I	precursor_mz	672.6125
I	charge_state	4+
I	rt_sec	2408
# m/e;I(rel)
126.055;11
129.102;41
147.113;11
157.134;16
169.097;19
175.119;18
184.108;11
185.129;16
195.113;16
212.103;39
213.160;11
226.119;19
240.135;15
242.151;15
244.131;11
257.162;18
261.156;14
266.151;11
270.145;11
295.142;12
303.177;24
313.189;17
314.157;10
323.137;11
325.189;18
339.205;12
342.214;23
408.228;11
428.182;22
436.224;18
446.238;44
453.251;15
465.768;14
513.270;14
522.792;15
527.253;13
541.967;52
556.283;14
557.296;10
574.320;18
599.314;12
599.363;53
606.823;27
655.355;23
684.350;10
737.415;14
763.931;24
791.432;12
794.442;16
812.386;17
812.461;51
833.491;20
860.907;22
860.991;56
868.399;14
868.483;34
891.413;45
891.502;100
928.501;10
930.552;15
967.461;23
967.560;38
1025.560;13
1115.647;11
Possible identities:
* LAQKPSQDVPPPATAAAGGPPHPQLNK (high)
Chemical formula: C119H191N35O36; Monoisotopic mass: 2686.4191 Da; Cleavages seen: 9 of 26; Protein match: Synapsin-1 (SYN1, P17600); Protein positions: 636-662; Observed mass: 2686.421 Da
Fragment annotation: 129.102 [y1-H2O], 147.113 [y1], 157.134 [a2], 185.129 [b2], 244.131 [y2-NH3], 261.156 [y2], 313.189 [b3], 465.768 [y8++], 522.792 [y10++], 541.967 [y17+++], 574.320 [y18+++], 599.363 [y5]

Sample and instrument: Sample species: Homo sapiens. Conditions of this sample: clinical group: histologically normal; time: adult; material: frontal cortex; extract: basic reversed-phase peptide fractionation; method: basic reversed-phase fractionation, LTQ Orbitrap Elite; fraction: 22. Fragmentation used: HCD.